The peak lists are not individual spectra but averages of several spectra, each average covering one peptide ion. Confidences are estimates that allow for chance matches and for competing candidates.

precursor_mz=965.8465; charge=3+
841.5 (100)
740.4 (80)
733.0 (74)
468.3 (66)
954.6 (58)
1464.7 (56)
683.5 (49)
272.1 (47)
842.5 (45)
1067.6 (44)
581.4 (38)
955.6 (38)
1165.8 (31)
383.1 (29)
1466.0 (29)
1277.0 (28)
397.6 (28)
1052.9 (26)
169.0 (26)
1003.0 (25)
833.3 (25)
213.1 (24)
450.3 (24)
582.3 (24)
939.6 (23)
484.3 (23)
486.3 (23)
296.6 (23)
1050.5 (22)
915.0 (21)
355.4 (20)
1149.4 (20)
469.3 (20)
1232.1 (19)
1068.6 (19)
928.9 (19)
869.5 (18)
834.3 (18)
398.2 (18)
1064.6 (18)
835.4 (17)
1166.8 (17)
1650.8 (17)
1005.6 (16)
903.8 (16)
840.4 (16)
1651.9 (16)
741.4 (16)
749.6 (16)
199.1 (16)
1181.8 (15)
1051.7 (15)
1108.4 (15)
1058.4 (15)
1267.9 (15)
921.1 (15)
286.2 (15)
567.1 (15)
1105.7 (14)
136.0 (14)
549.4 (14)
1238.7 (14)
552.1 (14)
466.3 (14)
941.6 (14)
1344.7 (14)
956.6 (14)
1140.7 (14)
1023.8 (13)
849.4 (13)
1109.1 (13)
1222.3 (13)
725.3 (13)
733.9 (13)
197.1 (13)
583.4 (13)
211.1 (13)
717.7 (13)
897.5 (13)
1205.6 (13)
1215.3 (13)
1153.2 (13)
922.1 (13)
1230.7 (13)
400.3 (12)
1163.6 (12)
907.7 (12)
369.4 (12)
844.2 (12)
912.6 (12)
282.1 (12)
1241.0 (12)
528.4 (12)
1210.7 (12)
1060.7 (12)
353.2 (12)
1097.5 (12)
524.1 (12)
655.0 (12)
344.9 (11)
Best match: LTVTALPAITTYGEPEGNLLTGPWQPR
Posterior probability: 99%
Formula: C132H207N33O40
Share of listed intensity explained: 45%
Bonds covered: 14 of 26
Protein's organism: Escherichia coli
Order not shown by the fragments: L1-A5, P7-T11, G13-E14, P15-E16, P23-W24, P26-R27
Interpreted peaks:
ion	m/z
y(2)	272.1
y(3)	400.3
y(5)	683.5
y(6)	740.4
y(7)	841.5
y(8)	954.6
y(9)	1067.6
y(10)	1181.8
y(11)	1238.7
y(13)	1464.7
y(13)²⁺	733.0
y(15)	1650.8
y(16)²⁺	907.7
y(21)²⁺	1149.4
y(22)²⁺	1205.6
b(5)	486.3
b(18)²⁺	915.0
y(10)-H2O	1163.6
b(2)-H2O	197.1
b(5)-H2O	468.3
b(6)-H2O	581.4
a(3)	286.2
immonium Y	136.0
b(5)-H2O M+1	469.3
y(6) M+1	741.4
y(7) M+1	842.5
y(8) M+1	955.6
y(9) M+1	1068.6
y(15) M+1	1651.9

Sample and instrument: The biological source of the sample is Escherichia coli. Precursor fragmentation: HCD. Fragment masses are of low resolution, good to about 0.5 m/z.